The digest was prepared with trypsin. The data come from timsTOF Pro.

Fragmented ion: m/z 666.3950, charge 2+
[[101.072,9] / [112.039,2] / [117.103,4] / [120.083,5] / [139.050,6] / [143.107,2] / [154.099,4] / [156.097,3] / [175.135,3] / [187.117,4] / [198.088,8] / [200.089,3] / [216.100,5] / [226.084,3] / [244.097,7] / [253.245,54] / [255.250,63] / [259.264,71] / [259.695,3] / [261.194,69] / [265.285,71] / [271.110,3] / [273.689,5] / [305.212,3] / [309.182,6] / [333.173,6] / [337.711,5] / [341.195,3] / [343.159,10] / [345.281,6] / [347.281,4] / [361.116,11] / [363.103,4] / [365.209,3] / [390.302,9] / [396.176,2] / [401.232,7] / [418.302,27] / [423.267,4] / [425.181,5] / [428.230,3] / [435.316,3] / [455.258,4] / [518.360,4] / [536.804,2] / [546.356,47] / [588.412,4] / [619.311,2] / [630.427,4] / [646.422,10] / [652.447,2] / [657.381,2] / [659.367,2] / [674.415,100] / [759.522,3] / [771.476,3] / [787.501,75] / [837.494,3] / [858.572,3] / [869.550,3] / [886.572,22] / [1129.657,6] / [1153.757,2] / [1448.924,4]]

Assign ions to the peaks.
{"b1 +[+304.2071]-I": 418.30, "b2 +Q": 546.36, "b3 +Q": 674.42, "b4 +L": 787.50, "b5 +V": 886.57, "b7 +QD": 1129.66, "b5-NH3": 869.55, "a1": 390.30, "a2": 518.36, "a3": 646.42, "a5": 858.57, "parent-H2O++": 657.38, "internal VQD": 343.16, "imm Q": 101.07}

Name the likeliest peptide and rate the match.
- [+304.2071]-IQQLVQDIA (95%)

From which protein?
Glucagon receptor (H671_7g18347, A0A061HWS1), residues 43 to 51; number of other genes with the same peptide: 1.

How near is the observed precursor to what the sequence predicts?
Calc. m/z 666.3963, error -2.0 ppm.

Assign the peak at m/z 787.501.
The ion b4 gives the peak at m/z 787.501; it corresponds to the first 4 residues (IQQL), charge 1+.